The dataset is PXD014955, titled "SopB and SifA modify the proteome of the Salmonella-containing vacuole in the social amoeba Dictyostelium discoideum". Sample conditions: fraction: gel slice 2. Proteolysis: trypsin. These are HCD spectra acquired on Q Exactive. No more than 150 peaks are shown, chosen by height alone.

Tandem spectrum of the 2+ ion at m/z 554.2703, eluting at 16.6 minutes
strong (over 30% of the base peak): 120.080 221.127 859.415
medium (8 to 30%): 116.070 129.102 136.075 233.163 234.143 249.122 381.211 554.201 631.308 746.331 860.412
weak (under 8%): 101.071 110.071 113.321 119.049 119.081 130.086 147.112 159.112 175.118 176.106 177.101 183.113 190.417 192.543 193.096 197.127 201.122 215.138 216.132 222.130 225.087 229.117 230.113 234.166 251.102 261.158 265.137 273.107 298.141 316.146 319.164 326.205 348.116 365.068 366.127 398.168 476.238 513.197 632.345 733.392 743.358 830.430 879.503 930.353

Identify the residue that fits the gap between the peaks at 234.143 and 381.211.
Subtraction gives 147.068, which matches the residue mass of phenylalanine (F) (147.068).

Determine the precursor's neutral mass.
Computed: 1106.526 Da. Method: (m/z − 1.00728) × 2.

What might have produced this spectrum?
TFLDSYFSK (confident)

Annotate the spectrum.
[(120.08, "imm(F)"), (129.10, "y1-H2O+"), (130.09, "y1-NH3+"), (136.08, "imm(Y)"), (147.11, "y1+"), (201.12, "internal LD-CO"), (216.13, "y2-H2O+"), (221.13, "a2+"), (222.13, "a2+ iso1"), (229.12, "internal LD"), (233.16, "internal FL-CO"), (234.14, "y2+"), (234.17, "internal FL-CO iso1"), (249.12, "b2+"), (251.10, "internal SY"), (261.16, "internal FL"), (316.15, "internal LDS"), (348.12, "internal DSY-H2O"), (366.13, "internal DSY"), (381.21, "y3+"), (398.17, "internal SYF"), (513.20, "internal DSYF"), (631.31, "y5+"), (746.33, "y6+"), (859.42, "y7+"), (860.41, "y7+ iso1")]

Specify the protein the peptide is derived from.
HEAT repeat-containing protein 1 homolog (heatr1, Q54ML4, Dictyostelium discoideum), residues 944 to 952.

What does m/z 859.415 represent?
m/z 859.415 represents y7+, namely the last 7 residues (LDSYFSK), charge 1+.

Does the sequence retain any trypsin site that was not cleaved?
There are none.

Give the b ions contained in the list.
b2.